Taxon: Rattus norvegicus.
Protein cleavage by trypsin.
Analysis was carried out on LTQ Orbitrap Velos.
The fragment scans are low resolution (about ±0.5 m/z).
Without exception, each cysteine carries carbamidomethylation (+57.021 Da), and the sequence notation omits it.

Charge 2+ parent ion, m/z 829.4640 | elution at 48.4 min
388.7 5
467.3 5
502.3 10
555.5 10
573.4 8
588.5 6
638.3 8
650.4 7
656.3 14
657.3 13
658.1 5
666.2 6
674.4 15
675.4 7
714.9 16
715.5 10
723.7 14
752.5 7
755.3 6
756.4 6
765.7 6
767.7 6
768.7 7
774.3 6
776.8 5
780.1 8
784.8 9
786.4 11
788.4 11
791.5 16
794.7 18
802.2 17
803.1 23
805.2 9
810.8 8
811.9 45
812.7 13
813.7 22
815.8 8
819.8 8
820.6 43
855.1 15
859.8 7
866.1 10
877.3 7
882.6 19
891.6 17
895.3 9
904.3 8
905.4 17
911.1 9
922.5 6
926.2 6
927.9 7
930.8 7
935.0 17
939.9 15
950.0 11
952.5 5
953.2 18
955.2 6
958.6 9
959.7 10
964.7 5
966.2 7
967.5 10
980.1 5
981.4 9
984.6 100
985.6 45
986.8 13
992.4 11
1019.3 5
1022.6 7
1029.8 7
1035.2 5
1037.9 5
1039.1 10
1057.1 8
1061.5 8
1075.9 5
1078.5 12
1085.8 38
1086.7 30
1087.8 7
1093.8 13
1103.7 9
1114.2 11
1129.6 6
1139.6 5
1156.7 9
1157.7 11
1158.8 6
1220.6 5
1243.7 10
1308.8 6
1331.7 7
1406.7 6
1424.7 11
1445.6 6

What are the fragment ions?
y8 (984.6) | y8 iso1 (985.6) | precursor-H2O++ (820.6) | y9 (1085.8) | y9 iso1 (1086.7) | b7 (674.4) | b7-H2O (656.3) | y13++ (723.7) | b13 (1424.7) | b5 (502.3) | y11 (1243.7) | b6-H2O (555.5) | y10 (1156.7) | b6 (573.4) | b7 iso1 (675.4) | b13-H2O (1406.7) | y5 (588.5) | y10-NH3 (1139.6)

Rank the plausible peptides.
LVDSSATPIWQLISK, probability 99%